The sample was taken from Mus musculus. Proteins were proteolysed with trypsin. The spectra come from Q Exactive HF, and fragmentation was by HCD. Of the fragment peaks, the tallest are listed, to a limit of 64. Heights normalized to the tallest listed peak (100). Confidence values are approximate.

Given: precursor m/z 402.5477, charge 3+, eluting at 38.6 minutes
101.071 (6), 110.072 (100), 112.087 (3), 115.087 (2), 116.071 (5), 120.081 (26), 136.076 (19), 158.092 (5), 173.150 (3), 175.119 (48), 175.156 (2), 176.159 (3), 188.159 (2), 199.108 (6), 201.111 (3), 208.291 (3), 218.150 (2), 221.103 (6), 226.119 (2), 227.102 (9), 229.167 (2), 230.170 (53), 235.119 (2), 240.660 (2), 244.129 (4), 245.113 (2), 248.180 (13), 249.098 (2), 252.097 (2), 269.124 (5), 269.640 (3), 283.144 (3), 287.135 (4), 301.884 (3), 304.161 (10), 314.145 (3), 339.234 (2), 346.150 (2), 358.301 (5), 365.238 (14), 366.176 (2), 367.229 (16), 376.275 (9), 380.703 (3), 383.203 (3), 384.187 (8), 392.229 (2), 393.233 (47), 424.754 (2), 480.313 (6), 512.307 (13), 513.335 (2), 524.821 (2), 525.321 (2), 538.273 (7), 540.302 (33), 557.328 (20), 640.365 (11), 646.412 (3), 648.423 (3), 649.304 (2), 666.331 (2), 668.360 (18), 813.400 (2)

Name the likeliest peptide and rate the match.
  (tmt)-YFQHPER (confidence 0.99)

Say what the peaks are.
imm. Q 101.07 | imm. H 110.07 | imm. R-NH3 112.09 | imm. F 120.08 | imm. Y 136.08 | y1-NH3+ 158.09 | y1+ 175.12 | int PE-CO 199.11 | y3++ 201.11 | int PE 227.10 | intact tag 230.17 | int HP 235.12 | y4++ 269.64 | y2-NH3+ 287.14 | y2+ 304.16 | a1+ 365.24 | y3-H2O+ 383.20 | y3-NH3+ 384.19 | b1+ 393.23 | a2+ 512.31 | y4+ 538.27 | b2+ 540.30 | a3+ 640.37 | y5-NH3+ 649.30 | y5+ 666.33 | b3+ 668.36 | y6+ 813.40

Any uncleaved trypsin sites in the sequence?
No site was missed.